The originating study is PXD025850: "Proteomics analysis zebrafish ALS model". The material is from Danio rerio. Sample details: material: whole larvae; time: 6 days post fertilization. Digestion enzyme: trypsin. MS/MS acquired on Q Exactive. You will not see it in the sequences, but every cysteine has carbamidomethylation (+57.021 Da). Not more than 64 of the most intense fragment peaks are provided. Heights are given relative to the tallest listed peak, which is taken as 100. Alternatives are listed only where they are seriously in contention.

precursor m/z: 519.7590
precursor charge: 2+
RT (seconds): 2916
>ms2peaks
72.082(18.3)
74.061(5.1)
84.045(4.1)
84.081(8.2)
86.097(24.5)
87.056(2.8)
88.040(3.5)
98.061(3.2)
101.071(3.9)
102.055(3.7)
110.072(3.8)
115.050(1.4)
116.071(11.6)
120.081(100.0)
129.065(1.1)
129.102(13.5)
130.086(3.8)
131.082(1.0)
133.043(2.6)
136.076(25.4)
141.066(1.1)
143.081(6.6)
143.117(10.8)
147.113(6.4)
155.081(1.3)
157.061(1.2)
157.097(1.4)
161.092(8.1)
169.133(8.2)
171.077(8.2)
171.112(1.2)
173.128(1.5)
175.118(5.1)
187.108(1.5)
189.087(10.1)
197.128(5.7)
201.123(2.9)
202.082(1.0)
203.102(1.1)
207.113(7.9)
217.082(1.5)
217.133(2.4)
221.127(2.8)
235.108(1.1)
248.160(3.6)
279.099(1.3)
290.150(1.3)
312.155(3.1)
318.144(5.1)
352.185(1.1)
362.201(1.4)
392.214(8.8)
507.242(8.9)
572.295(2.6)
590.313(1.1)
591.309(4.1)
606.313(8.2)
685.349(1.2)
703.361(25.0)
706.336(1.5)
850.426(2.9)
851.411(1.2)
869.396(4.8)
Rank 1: STFPVDGSTK, probability 99%
Modifications: none; Formula: C45H71N11O17; Precursor mass error: +0.5 ppm; Intensity explained: 62%; Precursor neutral mass: 1037.503 Da; Order not fixed by the main ion series: S1-T2, G7-S8
Peak labels: 147.113 y1+ +K, 248.160 y2+ +T, 392.214 y4+ +GS, 507.242 y5+ +D, 606.313 y6+ +V, 703.361 y7+ +P, 352.185 y7++, 850.426 y8+ +F, 189.087 b2+ +ST, 129.102 y1-H2O+, 130.086 y1-NH3+, 685.349 y7-H2O+, 171.077 b2-H2O+, 318.144 b3-H2O+, 161.092 a2+, 169.133 internal PV-CO, 197.128 internal PV, 312.155 internal PVD, 72.082 Imm-V, 74.061 Imm-T, 84.081 Imm-K-NH3, 88.040 Imm-D, 120.081 Imm-F